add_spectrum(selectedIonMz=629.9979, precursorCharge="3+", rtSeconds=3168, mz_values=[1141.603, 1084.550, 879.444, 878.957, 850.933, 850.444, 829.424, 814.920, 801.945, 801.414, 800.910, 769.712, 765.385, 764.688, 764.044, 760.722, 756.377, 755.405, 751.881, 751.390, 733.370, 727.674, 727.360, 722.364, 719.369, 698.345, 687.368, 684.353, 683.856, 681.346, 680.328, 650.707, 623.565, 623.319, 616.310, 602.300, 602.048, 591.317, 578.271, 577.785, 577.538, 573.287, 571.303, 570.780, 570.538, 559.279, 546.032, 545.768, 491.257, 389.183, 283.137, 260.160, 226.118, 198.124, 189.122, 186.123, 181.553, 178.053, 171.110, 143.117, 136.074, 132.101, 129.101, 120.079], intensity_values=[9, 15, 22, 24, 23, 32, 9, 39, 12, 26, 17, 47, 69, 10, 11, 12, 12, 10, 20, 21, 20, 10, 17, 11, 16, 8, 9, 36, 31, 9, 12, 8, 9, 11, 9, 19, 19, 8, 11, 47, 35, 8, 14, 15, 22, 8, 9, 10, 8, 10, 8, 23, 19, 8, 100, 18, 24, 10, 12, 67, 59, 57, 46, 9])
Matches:
- GKTTYEKYLGPQYVAGI	high, 99%
PTMs: none | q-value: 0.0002 | Protein's organism: Homo sapiens
Matched peaks:
- y2+, 189.122
- b13++, 765.385
- Y immonium, 136.074
- y1+, 132.101
- b14++, 814.920
- b12++ M+1, 684.353
- b15++, 850.444
- b12++, 683.856
- y14++, 801.414
- b16++, 878.957
- y3+, 260.160
- b2+, 186.123
- b9+, 1084.550
- b10++, 571.303
- b6+, 680.328
- b13-H2O++, 756.377
- PQY internal, 389.183
- b10+, 1141.603
- PQYVAG internal, 616.310

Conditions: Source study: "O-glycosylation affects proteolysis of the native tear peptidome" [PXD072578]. Sampled organism(s): Homo sapiens. Experimental condition: material: tear fluid; extract: endogenous peptides (10 kDa filtrate). Sample preparation did not include digestion with a protease. Instrument = Orbitrap Eclipse; fragmentation = HCD.